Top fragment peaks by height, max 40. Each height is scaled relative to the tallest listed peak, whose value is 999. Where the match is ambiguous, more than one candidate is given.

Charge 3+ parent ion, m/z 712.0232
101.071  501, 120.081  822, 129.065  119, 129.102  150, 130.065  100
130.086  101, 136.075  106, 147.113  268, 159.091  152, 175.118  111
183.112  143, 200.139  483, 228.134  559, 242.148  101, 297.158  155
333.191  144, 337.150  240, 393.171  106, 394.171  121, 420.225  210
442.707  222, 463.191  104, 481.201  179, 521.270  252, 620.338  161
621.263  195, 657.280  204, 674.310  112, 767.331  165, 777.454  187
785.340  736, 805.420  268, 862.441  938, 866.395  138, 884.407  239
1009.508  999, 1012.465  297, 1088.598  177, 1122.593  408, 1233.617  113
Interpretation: EPQGSSAQVQLFGGQVTSWK
Estimated confidence: 0.99
Precursor mass error: -0.6 ppm
Share of listed intensity explained: 83%
Backbone bonds with an ion: 12 of 19
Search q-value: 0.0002
Observed mass: 2133.048 Da
Residues whose order the peaks leave open: E1-A7, G14-Q15
Ions assigned:
101.071 immonium Q
120.081 immonium F
129.102 y1-H2O
130.086 y1-NH3
147.113 y1
159.091 immonium W
200.139 int(QV-CO)
228.134 int(QV)
242.148 int(QL)
333.191 y2
337.150 b3-H2O
394.171 b4-H2O
420.225 y3
481.201 b5-H2O
521.270 y4
620.338 y5
657.280 b7
767.331 b8-H2O
785.340 b8
805.420 y7
862.441 y8
866.395 b9-H2O
884.407 b9
1009.508 y9
1012.465 b10
1122.593 y10
1233.617 y11-NH3

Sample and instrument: Material from Marchantia polymorpha was analysed. The sample: run type: fraction series; material: thallus with rhizoids; pooled conditions: Tak-1, Tak-2, Mpfer-1, Mpmri-1; extract: strong cation exchange fractionation; fraction: SCX fraction 6. Proteolysis: trypsin. For these measurements the instrument was Q Exactive Plus and fragmentation was done by HCD.